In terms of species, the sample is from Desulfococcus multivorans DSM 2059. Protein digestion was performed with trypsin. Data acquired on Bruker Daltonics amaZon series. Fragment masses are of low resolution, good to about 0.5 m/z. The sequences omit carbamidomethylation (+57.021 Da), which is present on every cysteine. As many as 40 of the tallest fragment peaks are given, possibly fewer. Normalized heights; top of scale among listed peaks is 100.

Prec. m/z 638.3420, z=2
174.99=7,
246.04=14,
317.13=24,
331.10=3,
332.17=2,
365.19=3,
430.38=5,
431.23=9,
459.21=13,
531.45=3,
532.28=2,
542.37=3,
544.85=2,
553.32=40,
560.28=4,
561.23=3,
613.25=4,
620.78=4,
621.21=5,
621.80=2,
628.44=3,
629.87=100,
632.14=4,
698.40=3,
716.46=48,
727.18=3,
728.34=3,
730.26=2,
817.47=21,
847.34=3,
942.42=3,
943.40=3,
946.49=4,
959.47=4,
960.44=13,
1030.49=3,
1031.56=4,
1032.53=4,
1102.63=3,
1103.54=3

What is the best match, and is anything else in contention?
GICGATANTIAAR
Assignment confidence: 99%

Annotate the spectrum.
174.99 [y1], 246.04 [y2], 317.13 [y3], 331.10 [b3], 430.38 [y4], 431.23 [a5], 459.21 [b5], 531.45 [y5], 542.37 [b6-18], 553.32 [y11^2], 560.28 [b6], 613.25 [b7-18], 628.44 [y6-17], 698.40 [y7-18], 716.46 [y7], 817.47 [y8], 942.42 [b10-17], 959.47 [b10], 1030.49 [b11]

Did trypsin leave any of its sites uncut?
No.

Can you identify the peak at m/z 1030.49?
The peak at m/z 1030.49 is the ion b11, which here means the first 11 residues (GICGATANTIA), charge 1+.

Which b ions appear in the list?
b3, b5, b6, b10 and b11.